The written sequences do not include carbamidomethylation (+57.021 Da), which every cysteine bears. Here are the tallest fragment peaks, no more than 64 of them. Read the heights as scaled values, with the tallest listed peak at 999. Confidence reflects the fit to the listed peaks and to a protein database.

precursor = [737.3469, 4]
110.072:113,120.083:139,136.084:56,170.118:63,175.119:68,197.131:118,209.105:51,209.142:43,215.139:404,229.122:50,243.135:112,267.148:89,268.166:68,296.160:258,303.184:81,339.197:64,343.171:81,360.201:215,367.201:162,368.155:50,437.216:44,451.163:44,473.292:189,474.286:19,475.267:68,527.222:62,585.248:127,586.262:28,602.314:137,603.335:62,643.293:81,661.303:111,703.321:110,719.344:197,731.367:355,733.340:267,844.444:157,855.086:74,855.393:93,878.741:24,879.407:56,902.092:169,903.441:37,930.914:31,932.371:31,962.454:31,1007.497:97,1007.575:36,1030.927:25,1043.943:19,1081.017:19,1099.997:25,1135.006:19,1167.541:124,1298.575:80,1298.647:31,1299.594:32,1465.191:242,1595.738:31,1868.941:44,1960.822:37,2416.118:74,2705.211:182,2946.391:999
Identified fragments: 175.12: y1, 360.20: y4, 473.29: y5, 602.31: y6, 731.37: y7, 844.44: y8, 1007.50: y9, 1167.54: y10, 1298.58: y11, 902.09: y24(3+), 243.14: b2, 343.17: y4-NH3, 296.16: b3-H2O, 367.20: b4-H2O, 215.14: a2, 209.11: internal AH, 368.16: internal THE, 437.22: internal AAFF, 110.07: H immonium, 120.08: F immonium
Assignment: EIAAFFAHVTHETGHMCYIEEIGGAR - 90%
Modified residues: only the fixed ones
Formula: C130H192N36O39S2
Error: -0.1 ppm
Bonds covered: 10 of 25
Precursor neutral mass: 2945.358 Da

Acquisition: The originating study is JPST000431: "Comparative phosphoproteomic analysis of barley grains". Recorded for this sample: organism: Hordeum vulgare; material: seed embryo; extract: phosphopeptide enrichment (HAMMOC). Protease used: trypsin. The peptides were measured on TripleTOF 5600.